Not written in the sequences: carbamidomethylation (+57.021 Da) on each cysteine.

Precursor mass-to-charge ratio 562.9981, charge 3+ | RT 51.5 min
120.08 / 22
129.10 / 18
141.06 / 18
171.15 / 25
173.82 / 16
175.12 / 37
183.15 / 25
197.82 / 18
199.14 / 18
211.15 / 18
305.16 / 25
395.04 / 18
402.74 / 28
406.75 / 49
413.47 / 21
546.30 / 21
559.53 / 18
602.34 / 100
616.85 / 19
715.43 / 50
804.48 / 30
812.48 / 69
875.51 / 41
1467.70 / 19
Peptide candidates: {"VVIHQLNAPLWQIR": 0.90}
Modifications: none
Matched intensity: 68%
Cleavages seen: 6 of 13
Protein: OTU domain-containing protein 3 (OTUD3, Q5T2D3)
Taxon: Homo sapiens
Specificity: one end was not made by the enzyme
Peak annotations:
120.08 / 22 unassigned
129.10 / 18 unassigned
141.06 / 18 unassigned
171.15 / 25 a2
173.82 / 16 unassigned
175.12 / 37 y1
183.15 / 25 int(PL-CO)
197.82 / 18 unassigned
199.14 / 18 b2
211.15 / 18 int(PL)
305.16 / 25 unassigned
395.04 / 18 unassigned
402.74 / 28 b7++
406.75 / 49 y6++
413.47 / 21 unassigned
546.30 / 21 unassigned
559.53 / 18 unassigned
602.34 / 100 y4
616.85 / 19 unassigned
715.43 / 50 y5
804.48 / 30 b7
812.48 / 69 y6
875.51 / 41 b8
1467.70 / 19 unassigned

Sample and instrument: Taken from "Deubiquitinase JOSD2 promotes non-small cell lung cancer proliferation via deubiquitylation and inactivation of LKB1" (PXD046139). Source species: Homo sapiens. Conditions of this sample: material: cell lysate affinity pull-down. Proteins were proteolysed with trypsin. Instrument = Q Exactive Plus; fragmentation = HCD.